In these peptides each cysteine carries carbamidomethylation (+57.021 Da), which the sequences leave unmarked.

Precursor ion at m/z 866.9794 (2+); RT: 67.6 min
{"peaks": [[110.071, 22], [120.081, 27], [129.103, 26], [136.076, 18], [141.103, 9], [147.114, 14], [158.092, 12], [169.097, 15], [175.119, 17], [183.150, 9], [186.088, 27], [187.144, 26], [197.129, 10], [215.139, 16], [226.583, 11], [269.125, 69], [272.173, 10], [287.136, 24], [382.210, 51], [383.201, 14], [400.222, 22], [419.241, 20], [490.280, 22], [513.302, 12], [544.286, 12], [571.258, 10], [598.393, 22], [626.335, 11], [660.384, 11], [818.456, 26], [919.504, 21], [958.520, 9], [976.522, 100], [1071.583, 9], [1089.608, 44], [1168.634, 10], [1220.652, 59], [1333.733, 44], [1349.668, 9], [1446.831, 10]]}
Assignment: NATIIMLGTGTGIAPFR [99%]
Mods: none
Molecular formula: C77H129N21O22S
Theoretical neutral mass: 1731.9342 Da
Error: +5.8 ppm
Specificity: one end was not made by the enzyme
Peak identities:
* 120.081 = imm(F)
* 141.103 = internal AP-CO
* 158.092 = a2
* 169.097 = internal AP
* 175.119 = y1
* 186.088 = b2
* 187.144 = internal TI-CO
* 197.129 = internal TI-H2O
* 215.139 = internal TI
* 269.125 = b3-H2O
* 287.136 = b3
* 382.210 = b4-H2O
* 400.222 = b4
* 419.241 = y3
* 490.280 = y4
* 513.302 = b5
* 626.335 = b6-H2O
* 660.384 = y6
* 818.456 = y8
* 919.504 = y9
* 958.520 = y10-H2O
* 976.522 = y10
* 1089.608 = y11
* 1220.652 = y12
* 1333.733 = y13
* 1446.831 = y14

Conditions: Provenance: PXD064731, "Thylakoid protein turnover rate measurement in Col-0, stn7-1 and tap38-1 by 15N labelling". Species of origin: Arabidopsis thaliana. Sample details: strain: Col-0; genotype: wild type; treatment: 15N metabolic labelling. The proteins underwent trypsin digestion. Acquired on Orbitrap Exploris 240 with HCD.